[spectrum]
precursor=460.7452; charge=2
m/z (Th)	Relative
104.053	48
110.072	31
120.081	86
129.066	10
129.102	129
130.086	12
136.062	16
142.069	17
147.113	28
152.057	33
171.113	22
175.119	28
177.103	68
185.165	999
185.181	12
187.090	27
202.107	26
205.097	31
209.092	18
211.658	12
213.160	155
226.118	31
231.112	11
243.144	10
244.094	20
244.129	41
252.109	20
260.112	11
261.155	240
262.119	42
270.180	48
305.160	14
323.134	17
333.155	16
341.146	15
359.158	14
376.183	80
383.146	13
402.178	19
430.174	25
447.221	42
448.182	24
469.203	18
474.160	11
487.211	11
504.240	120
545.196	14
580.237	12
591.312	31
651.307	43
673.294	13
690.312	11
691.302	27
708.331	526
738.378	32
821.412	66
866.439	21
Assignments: imm. F at 120.081 | internal GA at 129.066 | y1-H2O at 129.102 | y1-NH3 at 130.086 | y1 at 147.113 | internal IG at 171.113 | internal GF-CO at 177.103 | a2 at 185.165 | internal GF at 205.097 | b2 at 213.160 | y2-H2O at 243.144 | internal GAD at 244.094 | y2-NH3 at 244.129 | y2 at 261.155 | internal GFG at 262.119 | b3 at 270.180 | internal GFGA at 333.155 | y3-NH3 at 359.158 | y3 at 376.183 | y4 at 447.221 | y5-NH3 at 487.211 | y5 at 504.240 | y6 at 651.307 | y7-H2O at 690.312 | y7-NH3 at 691.302 | y7 at 708.331 | y8 at 821.412
First choice: VIGFGADNK - very strong
Chemical formula: C41H65N11O13; Calculated mass: 919.4763 Da; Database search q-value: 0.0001; Measured neutral mass: 919.476 Da

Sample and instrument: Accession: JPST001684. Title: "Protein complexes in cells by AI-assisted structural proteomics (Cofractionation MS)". Source species: Bacillus subtilis subsp. subtilis str. 168. Recorded for this sample: strain: 168. The enzyme used for digestion was trypsin. Run on Q Exactive.